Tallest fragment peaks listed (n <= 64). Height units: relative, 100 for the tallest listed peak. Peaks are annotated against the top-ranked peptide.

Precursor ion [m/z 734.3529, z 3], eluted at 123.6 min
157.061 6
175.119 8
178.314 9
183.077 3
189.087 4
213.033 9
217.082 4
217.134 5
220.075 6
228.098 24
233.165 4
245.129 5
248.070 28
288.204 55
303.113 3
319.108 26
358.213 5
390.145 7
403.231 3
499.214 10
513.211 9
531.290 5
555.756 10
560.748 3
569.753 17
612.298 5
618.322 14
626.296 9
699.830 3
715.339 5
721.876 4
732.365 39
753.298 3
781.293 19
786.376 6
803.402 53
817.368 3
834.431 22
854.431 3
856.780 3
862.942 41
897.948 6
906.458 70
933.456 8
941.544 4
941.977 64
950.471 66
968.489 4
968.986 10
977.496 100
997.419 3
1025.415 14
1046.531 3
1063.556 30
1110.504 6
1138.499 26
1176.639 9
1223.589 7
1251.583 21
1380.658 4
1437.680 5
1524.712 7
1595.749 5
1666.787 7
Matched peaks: none made
Assignment: unknown
Precursor neutral mass: 2200.037 Da

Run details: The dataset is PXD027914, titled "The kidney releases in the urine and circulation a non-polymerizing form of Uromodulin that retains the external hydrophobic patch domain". The sample was prepared from Homo sapiens. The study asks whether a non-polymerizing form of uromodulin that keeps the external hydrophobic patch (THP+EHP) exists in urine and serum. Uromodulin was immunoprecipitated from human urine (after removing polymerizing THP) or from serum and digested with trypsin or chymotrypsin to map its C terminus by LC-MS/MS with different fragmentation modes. Experimental condition: method: Orbitrap Fusion Lumos, trypsin digest, EThcD. The protease used was trypsin. Fragmentation type: HCD.